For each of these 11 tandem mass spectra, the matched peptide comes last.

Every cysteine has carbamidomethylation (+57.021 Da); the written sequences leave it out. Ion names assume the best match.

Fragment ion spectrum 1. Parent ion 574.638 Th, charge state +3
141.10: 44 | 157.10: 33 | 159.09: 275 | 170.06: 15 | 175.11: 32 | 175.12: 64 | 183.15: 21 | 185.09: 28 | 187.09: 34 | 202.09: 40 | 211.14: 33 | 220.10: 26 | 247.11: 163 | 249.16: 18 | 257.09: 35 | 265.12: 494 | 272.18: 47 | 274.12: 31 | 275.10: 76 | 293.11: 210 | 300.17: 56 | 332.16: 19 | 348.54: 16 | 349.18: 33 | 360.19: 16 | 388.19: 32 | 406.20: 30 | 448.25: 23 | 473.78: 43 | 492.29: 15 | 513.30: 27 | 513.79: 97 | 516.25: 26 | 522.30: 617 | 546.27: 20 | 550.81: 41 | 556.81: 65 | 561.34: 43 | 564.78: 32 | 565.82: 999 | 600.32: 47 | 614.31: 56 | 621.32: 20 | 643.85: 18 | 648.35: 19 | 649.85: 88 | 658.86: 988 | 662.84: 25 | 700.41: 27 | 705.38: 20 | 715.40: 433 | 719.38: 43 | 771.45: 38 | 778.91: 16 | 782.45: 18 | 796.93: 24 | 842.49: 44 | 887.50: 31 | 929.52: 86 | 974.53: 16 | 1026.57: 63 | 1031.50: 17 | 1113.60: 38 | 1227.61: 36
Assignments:
175.12	y1
349.18	y3
448.25	y4
561.34	y5
473.78	y9^2
522.30	y10^2
565.82	y11^2
658.86	y12^2
715.40	y13^2
796.93	y14^2
293.11	b2
406.20	b3
332.16	y3-NH3
700.41	y6-NH3
771.45	y7-NH3
842.49	y8-NH3
929.52	y9-NH3
1026.57	y10-NH3
513.30	y10-H2O^2
513.79	y10-NH3^2
1113.60	y11-NH3
556.81	y11-H2O^2
649.85	y12-H2O^2
275.10	b2-H2O
388.19	b3-H2O
265.12	a2
157.10	internal SP-CO
185.09	internal SP
272.18	internal LW-CO
274.12	internal WS
300.17	internal LW
159.09	immonium W
Candidate: EYLWSPSAARLVSSR - firm
Mods: none | Formula: C77H120N22O23 | Intensity explained: 84% | Source protein: Neuropilin-2 (Nrp2, O35375) | Precursor neutral mass: 1720.892 Da

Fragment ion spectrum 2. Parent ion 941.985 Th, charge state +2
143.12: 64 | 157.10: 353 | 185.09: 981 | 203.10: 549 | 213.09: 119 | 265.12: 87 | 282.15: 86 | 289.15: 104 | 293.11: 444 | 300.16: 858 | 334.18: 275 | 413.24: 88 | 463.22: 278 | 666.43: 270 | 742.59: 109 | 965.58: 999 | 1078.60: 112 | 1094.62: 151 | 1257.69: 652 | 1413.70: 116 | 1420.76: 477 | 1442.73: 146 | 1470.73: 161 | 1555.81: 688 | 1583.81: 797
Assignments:
203.10	y2
300.16	y3
413.24	y4
965.58	y9
1094.62	y10
1257.69	y11
1420.76	y12
334.18	b3
463.22	b4
1470.73	b12
1583.81	b13
185.09	y2-H2O
282.15	y3-H2O
143.12	a2
1442.73	a12
265.12	internal YE-CO
293.11	internal YE
666.43	internal PRLSVL
Candidate: GIYEYYEPRLSVLPSP - firm
Mods: none | Formula: C89H131N19O26 | Intensity explained: 82% | Precursor neutral mass: 1881.955 Da

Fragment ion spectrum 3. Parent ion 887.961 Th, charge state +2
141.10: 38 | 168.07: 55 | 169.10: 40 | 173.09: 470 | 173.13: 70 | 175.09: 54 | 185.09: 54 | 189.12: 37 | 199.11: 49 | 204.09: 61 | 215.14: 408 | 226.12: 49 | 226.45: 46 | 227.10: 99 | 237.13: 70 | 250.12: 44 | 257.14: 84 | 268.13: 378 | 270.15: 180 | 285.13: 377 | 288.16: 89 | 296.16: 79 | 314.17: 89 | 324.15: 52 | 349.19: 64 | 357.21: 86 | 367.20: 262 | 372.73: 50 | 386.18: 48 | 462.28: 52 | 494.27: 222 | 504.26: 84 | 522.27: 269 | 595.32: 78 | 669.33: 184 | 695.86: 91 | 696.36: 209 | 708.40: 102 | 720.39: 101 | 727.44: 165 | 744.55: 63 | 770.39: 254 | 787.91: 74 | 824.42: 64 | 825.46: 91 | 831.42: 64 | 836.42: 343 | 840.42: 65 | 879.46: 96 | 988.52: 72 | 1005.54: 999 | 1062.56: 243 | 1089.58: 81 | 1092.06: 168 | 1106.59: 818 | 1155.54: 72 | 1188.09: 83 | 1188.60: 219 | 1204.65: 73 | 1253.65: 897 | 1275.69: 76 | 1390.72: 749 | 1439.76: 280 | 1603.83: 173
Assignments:
595.32	y5
708.40	y6
1005.54	y9
1106.59	y10
1253.65	y11
1390.72	y12
695.86	y12^2
185.09	b2
522.27	b5
669.33	b6
770.39	b7
988.52	y9-NH3
268.13	b3-H2O
367.20	b4-H2O
504.26	b5-H2O
494.27	a5
141.10	internal PA-CO
169.10	internal PA
199.11	internal PT
237.13	internal VH
257.14	internal HF-CO
270.15	internal TPA
285.13	internal HF
296.16	internal AEI-H2O
314.17	internal AEI
386.18	internal HFT
Candidate: SPTVHFTPAEISRSVF - good
Mods: none | Formula: C81H123N21O24 | Intensity explained: 59% | Source protein: Integrin alpha-X (Itgax, Q9QXH4) | Precursor neutral mass: 1773.907 Da

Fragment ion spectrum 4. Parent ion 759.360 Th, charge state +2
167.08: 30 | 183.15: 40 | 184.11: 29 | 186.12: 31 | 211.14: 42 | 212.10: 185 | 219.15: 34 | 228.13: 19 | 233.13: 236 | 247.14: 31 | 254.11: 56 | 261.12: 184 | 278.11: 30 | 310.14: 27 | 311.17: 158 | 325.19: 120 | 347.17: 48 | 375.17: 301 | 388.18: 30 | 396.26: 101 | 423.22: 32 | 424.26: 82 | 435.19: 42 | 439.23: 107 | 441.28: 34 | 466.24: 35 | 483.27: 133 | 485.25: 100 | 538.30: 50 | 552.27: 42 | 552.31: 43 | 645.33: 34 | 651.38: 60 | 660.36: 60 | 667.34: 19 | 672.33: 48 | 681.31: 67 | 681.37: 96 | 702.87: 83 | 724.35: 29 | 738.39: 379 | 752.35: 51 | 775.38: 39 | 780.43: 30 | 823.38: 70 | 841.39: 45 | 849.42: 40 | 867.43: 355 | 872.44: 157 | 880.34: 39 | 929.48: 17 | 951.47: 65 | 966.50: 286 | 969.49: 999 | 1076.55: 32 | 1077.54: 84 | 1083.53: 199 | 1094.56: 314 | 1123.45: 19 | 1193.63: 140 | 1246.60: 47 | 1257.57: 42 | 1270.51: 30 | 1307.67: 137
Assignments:
660.36	y6
775.38	y7
872.44	y8
969.49	y9
485.25	y9^2
1083.53	y10
1246.60	y11
672.33	y12^2
435.19	b4
951.47	y9-H2O
254.11	b3-H2O
310.14	internal PPD
375.17	internal PYN
423.22	internal PPDL
552.27	internal PPDLE
681.31	internal PPDLEE
Candidate: SSPYNPPDLEEAAK - firm
Mods: none | Formula: C66H100N16O25 | Intensity explained: 35% | Precursor neutral mass: 1516.705 Da

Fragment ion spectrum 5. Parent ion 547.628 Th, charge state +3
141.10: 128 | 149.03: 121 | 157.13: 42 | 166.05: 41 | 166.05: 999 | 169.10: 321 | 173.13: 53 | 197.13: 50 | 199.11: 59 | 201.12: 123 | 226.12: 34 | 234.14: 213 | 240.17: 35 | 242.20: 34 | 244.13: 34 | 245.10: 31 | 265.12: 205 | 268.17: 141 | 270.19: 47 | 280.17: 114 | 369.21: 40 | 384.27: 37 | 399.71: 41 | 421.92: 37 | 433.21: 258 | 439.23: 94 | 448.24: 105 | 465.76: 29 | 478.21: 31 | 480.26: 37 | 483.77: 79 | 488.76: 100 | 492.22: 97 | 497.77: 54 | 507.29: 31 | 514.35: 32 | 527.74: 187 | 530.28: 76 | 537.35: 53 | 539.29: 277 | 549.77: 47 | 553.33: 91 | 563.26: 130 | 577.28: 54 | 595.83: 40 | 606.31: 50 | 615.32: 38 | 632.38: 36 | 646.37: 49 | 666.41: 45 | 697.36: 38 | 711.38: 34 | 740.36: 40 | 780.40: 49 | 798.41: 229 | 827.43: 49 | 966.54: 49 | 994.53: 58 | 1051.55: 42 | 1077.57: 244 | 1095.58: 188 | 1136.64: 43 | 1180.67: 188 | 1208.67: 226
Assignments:
166.05	y1
265.12	y2
433.21	y4
199.11	b2
711.38	b6
798.41	b7
399.71	b7^2
448.24	b8^2
994.53	b9
497.77	b9^2
1095.58	b10
1208.67	b11
201.12	y2-CH4SO
369.21	y4-CH4SO
780.40	b7-H2O
439.23	b8-H2O^2
488.76	b9-H2O^2
1077.57	b10-H2O
539.29	b10-H2O^2
595.83	b11-H2O^2
966.54	a9
1180.67	a11
141.10	internal PA-CO
169.10	internal PA
197.13	internal PV
242.20	internal RL-CO
268.17	internal PAV
270.19	internal RL
697.36	internal PERLNS
Candidate: TPERLNSPVTIPAVM[Oxidation] - firm
Mods: oxidation on M15 | Formula: C71H121N19O23S | Intensity explained: 67% | Source protein: Prostaglandin E2 receptor EP4 subtype (Ptger4, P32240) | Precursor neutral mass: 1639.862 Da

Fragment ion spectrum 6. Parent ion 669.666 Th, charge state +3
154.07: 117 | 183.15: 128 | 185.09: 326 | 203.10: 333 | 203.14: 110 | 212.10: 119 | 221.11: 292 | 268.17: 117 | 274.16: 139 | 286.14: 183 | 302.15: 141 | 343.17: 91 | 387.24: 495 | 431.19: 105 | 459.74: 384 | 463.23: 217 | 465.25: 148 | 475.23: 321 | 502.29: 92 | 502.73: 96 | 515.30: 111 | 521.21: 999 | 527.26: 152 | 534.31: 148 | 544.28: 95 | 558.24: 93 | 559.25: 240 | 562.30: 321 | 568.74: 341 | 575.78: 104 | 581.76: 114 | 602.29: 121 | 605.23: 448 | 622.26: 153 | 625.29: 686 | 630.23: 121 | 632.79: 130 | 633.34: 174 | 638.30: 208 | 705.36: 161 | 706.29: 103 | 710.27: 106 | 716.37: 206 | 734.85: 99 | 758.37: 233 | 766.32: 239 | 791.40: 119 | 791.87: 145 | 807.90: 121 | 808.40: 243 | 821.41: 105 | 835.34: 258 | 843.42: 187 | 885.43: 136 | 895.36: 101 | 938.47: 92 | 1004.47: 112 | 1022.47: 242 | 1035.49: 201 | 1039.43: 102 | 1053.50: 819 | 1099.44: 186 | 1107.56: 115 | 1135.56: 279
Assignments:
221.11	y2
791.40	b7
938.47	b8
1053.50	b9
527.26	b9^2
575.78	b10^2
758.37	b14^2
807.90	b15^2
843.42	b16^2
203.10	y2-H2O
387.24	b3-NH3
1035.49	b9-H2O
885.43	b17-NH3^2
463.23	internal PPGPN
465.25	internal PGPNV
562.30	internal PPGPNV
Candidate: KKFGNSEFDPPGPNVATTT - good
Mods: none | Formula: C89H135N23O30 | Intensity explained: 30% | Source protein: Eukaryotic translation initiation factor 3 subunit G (Eif3g, Q9Z1D1) | Precursor neutral mass: 2005.976 Da

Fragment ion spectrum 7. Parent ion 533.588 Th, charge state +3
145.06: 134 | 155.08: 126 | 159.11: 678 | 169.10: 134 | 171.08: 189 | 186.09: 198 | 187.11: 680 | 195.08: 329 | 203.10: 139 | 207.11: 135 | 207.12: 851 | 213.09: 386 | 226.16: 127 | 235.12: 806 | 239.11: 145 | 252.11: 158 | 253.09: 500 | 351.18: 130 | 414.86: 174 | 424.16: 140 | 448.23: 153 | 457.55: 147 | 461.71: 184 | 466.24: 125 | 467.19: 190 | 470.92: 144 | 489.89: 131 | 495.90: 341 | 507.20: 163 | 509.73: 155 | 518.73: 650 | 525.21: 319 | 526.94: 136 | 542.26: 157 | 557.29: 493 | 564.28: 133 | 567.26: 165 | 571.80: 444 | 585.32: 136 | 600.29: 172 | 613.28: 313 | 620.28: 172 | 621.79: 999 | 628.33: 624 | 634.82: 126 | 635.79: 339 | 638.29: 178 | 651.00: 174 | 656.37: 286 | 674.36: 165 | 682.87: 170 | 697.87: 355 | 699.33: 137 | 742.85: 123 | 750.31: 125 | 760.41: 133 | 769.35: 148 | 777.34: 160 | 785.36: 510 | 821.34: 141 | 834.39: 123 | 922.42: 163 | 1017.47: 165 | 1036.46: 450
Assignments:
466.24	y4
424.16	b4
525.21	b5
638.29	b6
785.36	b7
922.42	b8
461.71	b8^2
1036.46	b9
518.73	b9^2
567.26	b10^2
635.79	b11^2
213.09	y2-NH3
448.23	y4-H2O
507.20	b5-H2O
620.28	b6-H2O
509.73	b9-H2O^2
145.06	a2
351.18	internal HVN
Candidate: DGNHTLFHNPHVNP - firm
Mods: none | Formula: C70H99N23O21 | Intensity explained: 27% | Precursor neutral mass: 1597.742 Da

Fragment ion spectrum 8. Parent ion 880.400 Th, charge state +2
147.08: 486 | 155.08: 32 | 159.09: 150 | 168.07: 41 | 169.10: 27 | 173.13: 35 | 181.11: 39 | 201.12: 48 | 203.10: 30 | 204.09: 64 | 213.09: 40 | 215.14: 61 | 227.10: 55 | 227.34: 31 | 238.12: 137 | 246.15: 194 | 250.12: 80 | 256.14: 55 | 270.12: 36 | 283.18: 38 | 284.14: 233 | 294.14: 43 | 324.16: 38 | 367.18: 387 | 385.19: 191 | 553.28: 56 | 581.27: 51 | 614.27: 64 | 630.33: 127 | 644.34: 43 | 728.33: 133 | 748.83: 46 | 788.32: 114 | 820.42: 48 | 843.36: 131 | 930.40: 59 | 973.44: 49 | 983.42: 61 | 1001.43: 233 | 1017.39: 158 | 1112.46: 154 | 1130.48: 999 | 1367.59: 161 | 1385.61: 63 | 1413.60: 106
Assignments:
147.08	y1
246.15	y2
630.33	y5
581.27	b6
728.33	b7
843.36	b8
930.40	b9
1001.43	b10
1130.48	b11
614.27	b12^2
1413.60	b13
983.42	b10-H2O
1112.46	b11-H2O
748.83	b14-H2O^2
553.28	a6
973.44	a10
1385.61	a13
173.13	internal TV-CO
201.12	internal TV
227.10	internal EP
256.14	internal PW-CO
284.14	internal PW
367.18	internal PWT-H2O
385.19	internal PWT
159.09	immonium W
Candidate: IGGDTHFDSAEPWTVQ - firm
Mods: none | Formula: C78H110N20O27 | Intensity explained: 77% | Source protein: Matrix metalloproteinase-14 (Mmp14, P53690) | Precursor neutral mass: 1758.785 Da

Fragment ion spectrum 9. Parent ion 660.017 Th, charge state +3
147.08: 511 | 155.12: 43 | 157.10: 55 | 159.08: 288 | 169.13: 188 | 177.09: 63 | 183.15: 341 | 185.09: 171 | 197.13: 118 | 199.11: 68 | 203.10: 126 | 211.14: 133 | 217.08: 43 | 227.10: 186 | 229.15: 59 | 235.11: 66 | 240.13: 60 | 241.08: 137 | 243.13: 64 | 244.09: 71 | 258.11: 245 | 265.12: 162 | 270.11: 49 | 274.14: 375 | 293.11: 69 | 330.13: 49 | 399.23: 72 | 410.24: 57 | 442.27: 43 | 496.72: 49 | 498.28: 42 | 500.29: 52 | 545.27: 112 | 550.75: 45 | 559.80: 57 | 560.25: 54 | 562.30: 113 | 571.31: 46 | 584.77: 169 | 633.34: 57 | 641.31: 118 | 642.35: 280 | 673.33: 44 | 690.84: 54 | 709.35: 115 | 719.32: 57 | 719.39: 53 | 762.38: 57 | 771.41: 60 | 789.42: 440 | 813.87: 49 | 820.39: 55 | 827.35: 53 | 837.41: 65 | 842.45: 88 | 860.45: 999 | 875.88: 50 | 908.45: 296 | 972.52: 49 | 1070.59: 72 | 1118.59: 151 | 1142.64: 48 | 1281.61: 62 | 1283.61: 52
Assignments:
147.08	y1
709.35	y6
837.41	y7
908.45	y8
1118.59	y10
559.80	y10^2
442.27	b4
571.31	b5
642.35	b6
789.42	b7
860.45	b8
1070.59	b10
258.11	y2-H2O
330.13	y3-NH3
820.39	y7-NH3
771.41	b7-H2O
183.15	internal PI-CO
211.14	internal PI
235.11	internal AY
243.13	internal LE
399.23	internal AQKA
410.24	internal PIAQ
Candidate: KALEEAFAPIAQKAYAEQ - firm
Mods: none | Formula: C90H140N22O28 | Intensity explained: 52% | Source protein: Chaperone protein DnaK (dnaK, Q2A328) | Precursor neutral mass: 1977.029 Da

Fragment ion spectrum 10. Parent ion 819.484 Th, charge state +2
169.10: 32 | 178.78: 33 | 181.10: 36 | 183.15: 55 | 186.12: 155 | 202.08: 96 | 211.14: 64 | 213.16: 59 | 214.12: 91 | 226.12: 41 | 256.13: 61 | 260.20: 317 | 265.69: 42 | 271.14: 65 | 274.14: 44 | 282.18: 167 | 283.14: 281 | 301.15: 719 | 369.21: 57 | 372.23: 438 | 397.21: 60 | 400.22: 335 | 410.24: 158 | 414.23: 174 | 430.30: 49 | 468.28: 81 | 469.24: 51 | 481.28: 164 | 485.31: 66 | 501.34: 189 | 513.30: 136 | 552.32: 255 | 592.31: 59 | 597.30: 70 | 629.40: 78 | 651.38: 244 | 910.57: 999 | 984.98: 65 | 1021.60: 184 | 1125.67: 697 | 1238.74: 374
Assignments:
260.20	y2
430.30	y4
501.34	y5
629.40	y6
910.57	y9
1125.67	y11
1238.74	y12
301.15	b3
400.22	b4
513.30	b5
1021.60	y10-NH3
169.10	b2-H2O
283.14	b3-H2O
372.23	a4
485.31	a5
183.15	internal PL-CO
186.12	internal NV-CO
202.08	internal SN
211.14	internal PL
213.16	internal VL
214.12	internal NV
226.12	internal QP
271.14	internal AQA
282.18	internal PLA
410.24	internal QPLA
414.23	internal SNVL
481.28	internal PLAQA
552.32	internal PLAQAA
Candidate: VSNVLSQPLAQAAVKL - firm
Mods: none | Formula: C73H128N20O22 | Intensity explained: 88% | Source protein: Dolichyl-diphosphooligosaccharide--protein glycosyltransferase subunit 2 (Rpn2, Q9DBG6) | Precursor neutral mass: 1636.953 Da

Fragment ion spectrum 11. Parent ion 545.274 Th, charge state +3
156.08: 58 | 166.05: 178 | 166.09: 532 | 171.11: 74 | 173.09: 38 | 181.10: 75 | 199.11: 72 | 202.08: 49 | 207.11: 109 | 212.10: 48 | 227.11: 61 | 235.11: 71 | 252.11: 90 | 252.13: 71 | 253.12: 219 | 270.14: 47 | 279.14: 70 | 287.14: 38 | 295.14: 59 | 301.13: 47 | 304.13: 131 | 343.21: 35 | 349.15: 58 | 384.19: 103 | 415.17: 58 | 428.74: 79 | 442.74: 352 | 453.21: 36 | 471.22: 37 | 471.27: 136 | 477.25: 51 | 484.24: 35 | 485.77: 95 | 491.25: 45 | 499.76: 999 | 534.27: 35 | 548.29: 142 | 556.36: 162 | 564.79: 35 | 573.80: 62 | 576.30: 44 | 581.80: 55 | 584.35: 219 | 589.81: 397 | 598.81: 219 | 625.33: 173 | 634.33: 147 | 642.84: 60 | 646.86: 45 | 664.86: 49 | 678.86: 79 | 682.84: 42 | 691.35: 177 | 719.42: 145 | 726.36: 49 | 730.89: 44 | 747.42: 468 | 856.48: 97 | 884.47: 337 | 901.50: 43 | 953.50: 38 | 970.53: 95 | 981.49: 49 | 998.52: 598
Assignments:
166.09	y1
253.12	y2
343.21	b3
471.27	b4
584.35	b5
747.42	b6
884.47	b7
442.74	b7^2
998.52	b8
499.76	b8^2
548.29	b9^2
598.81	b10^2
634.33	b11^2
691.35	b12^2
235.11	y2-H2O
349.15	y3-H2O
227.11	b2-NH3
981.49	b8-NH3
491.25	b8-NH3^2
589.81	b10-H2O^2
625.33	b11-H2O^2
682.84	b12-NH3^2
726.36	b13-NH3^2
556.36	a5
719.42	a6
856.48	a7
970.53	a8
171.11	internal PT-CO
173.09	internal TA
181.10	internal PT-H2O
199.11	internal PT
202.08	internal NS
212.10	internal NP
252.11	internal HN
252.13	internal PTA-H2O
270.14	internal PTA
287.14	internal TAN
301.13	internal YH
384.19	internal NPTA
415.17	internal YHN
471.22	internal PTANS
Candidate: SRVQIYHNPTANSF - firm
Mods: none | Formula: C72H108N22O22 | Intensity explained: 82% | Source protein: Vasodilator-stimulated phosphoprotein (Vasp, P70460) | Precursor neutral mass: 1632.800 Da

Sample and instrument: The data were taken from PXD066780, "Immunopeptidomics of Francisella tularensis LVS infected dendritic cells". Digestion protocol: none (no protease). Instrument used: Q Exactive.